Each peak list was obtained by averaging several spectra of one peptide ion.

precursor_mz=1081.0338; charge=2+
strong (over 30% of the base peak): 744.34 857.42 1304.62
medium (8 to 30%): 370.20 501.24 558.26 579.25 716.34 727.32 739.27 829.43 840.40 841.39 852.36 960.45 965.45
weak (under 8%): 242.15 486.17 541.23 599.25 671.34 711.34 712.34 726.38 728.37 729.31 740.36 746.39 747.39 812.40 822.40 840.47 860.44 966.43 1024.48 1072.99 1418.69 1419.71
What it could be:
#1 LQQMGWIPELILC(cam)SDAMR	0.99
Theoretical neutral mass: 2160.0530 Da
Intensity explained: 86%
Cleavages seen: 11 of 17
Labelled peaks:
  242.15 b2+
  370.20 b3+
  501.24 b4+
  541.23 b5-NH3+
  558.26 b5+
  579.25 y5+
  716.34 a6+
  726.38 int. PELILC(cam)
  727.32 b6-NH3+
  739.27 y6+
  744.34 b6+
  822.40 y14-NH3++
  829.43 a7+
  840.40 b7-NH3+
  841.39 b7-NH3+ M+1
  852.36 y7+
  857.42 b7+
  960.45 y16++
  965.45 y8+
  1024.48 y17++
  1304.62 y11+

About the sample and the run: organism=Zea mays. Fragmentation: CID.